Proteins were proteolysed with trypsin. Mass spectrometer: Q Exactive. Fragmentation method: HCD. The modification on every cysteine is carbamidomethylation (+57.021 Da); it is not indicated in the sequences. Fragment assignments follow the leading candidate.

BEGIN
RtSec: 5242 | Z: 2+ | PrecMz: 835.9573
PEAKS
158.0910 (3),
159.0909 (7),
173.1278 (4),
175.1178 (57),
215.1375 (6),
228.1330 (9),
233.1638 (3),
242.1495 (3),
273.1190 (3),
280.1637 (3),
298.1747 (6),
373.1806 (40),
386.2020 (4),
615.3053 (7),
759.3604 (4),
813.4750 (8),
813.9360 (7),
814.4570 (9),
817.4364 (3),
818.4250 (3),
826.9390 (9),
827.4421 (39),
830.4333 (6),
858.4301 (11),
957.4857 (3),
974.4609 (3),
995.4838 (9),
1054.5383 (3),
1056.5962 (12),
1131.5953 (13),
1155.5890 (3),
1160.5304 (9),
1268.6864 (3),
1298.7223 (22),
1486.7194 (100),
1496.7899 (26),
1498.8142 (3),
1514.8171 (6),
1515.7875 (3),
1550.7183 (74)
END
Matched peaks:
y1+ +R: 175.12
y7+: 813.48
y10+ +GSV: 1056.60
y12+ +LE: 1298.72
y14+ +TD: 1514.82
b3+ +RTD: 373.18
b5+ +LE: 615.31
b7+ +GS: 759.36
b8+ +V: 858.43
b10+ +PV: 1054.54
b11+ +T: 1155.59
b12+ +I: 1268.69
b14+ +ID: 1496.79
y1-NH3+: 158.09
y2-NH3+: 273.12
y3-NH3+: 386.20
a8+: 830.43
precursor-H2O++: 826.94
precursor-NH3++: 827.44
internal-TI: 215.14
internal-PVT-H2O: 280.16
internal-PVT: 298.17
Best match: RTDLEGSVPVTIIDR (0.99)
Modifications: none | Calculated monoisotopic mass: 1669.8999 Da | Precursor error: +0.1 ppm | Bonds covered: 9 of 14 | Precursor neutral mass: 1669.900 Da